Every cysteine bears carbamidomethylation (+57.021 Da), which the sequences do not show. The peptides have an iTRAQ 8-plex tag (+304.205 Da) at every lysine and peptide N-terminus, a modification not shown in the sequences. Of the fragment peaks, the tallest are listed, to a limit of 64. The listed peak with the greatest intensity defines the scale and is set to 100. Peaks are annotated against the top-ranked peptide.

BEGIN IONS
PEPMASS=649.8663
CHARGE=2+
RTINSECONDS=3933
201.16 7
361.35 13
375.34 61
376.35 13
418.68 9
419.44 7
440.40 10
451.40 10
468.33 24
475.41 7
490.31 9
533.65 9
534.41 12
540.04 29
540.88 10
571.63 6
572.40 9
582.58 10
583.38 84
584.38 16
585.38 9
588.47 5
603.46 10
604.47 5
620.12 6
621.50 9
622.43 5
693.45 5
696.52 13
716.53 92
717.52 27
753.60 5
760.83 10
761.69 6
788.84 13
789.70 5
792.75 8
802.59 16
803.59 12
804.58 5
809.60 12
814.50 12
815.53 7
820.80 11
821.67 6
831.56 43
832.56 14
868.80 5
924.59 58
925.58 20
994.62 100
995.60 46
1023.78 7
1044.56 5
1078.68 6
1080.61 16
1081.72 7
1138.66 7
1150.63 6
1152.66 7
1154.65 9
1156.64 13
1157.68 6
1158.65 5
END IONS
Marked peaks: 375.34 y3; 376.35 y3 isotope; 440.40 a1; 468.33 b1; 490.31 y4; 583.38 b2; 584.38 b2 isotope; 603.46 y5; 604.47 y5 isotope; 696.52 b3; 716.53 y6; 717.52 y6 isotope; 809.60 b4; 814.50 y7-NH3; 815.53 y7-NH3 isotope; 831.56 y7; 832.56 y7 isotope; 924.59 b5; 925.58 b5 isotope; 1023.78 b6
Sequences that fit:
* YDLLDVTR - 99%
Modifications: only the fixed ones
Monoisotopic mass: 1297.7185 Da
Precursor mass error: -0.3 ppm
Share of listed intensity explained: 51%
Bonds covered: 6 of 7
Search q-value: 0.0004
Neutral mass: 1297.718 Da

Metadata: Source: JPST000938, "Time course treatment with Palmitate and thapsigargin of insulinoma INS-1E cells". Sample from Rattus rattus. Experimental condition: material: INS-1E insulinoma cells; strain: INS-1E. enzyme=trypsin. The mass spectrometer used was LTQ Orbitrap Velos, with CID as the fragmentation method. Expect fragment mass errors of up to 0.5 m/z.